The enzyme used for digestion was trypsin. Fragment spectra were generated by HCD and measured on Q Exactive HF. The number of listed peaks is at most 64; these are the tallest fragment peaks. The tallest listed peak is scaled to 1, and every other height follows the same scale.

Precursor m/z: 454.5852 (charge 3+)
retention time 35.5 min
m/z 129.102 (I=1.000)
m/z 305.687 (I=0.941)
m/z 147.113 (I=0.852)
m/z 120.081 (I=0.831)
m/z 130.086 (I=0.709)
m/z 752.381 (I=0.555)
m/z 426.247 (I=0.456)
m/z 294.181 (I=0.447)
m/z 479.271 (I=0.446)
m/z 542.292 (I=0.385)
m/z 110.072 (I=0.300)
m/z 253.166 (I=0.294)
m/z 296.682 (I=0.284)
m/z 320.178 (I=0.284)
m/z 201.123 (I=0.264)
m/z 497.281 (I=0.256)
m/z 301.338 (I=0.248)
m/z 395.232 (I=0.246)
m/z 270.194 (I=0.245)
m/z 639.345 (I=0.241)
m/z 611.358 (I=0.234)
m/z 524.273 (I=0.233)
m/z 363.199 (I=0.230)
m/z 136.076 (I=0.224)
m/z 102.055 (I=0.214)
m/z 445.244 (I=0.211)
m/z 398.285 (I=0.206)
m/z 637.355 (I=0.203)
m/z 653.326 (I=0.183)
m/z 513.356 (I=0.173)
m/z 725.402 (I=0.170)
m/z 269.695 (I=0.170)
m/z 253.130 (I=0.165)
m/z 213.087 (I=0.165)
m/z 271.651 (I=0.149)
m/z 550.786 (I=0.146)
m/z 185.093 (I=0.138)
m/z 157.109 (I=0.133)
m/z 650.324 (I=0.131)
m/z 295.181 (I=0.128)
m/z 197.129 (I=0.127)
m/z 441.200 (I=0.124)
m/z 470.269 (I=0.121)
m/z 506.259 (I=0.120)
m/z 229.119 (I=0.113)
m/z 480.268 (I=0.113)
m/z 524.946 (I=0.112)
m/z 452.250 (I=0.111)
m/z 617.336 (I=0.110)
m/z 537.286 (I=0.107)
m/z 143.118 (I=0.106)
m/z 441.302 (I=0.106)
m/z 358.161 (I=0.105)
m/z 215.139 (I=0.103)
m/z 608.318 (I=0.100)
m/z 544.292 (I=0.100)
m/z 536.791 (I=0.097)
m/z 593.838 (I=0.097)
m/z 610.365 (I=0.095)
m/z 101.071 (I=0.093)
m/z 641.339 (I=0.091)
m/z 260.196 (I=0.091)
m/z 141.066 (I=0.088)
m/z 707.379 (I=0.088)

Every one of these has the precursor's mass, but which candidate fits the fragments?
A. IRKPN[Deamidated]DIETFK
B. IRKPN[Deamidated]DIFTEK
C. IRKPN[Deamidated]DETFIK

Answer: A
Ion types: b and y; matched: 13 for A, 11 for B and 11 for C.

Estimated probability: 99%
Fragment assignments: y1+ +K 147.113; y2+ +F 294.181; y3+ +T 395.232; y4+ +E 524.273; y5+ +I 637.355; y6+ +D 752.381; b2+ +IR 270.194; b3+ +K 398.285; b5+ +PN[Deamidated] 610.365; b5++ 305.687; b6+ +D 725.402; b6++ 363.199; b10++ 608.318; y1-H2O+ 129.102; y1-NH3+ 130.086; y4-H2O+ 506.259; b2-NH3+ 253.166; b5-H2O++ 296.682; b6-H2O+ 707.379; int. PN[Deamidated]-CO 185.093; int. DI-CO 201.123; int. PN[Deamidated] 213.087; int. DI 229.119; int. DIE 358.161; int. PN[Deamidated]DI 441.200; int. RKPN[Deamidated] 497.281; imm. E 102.055; imm. F 120.081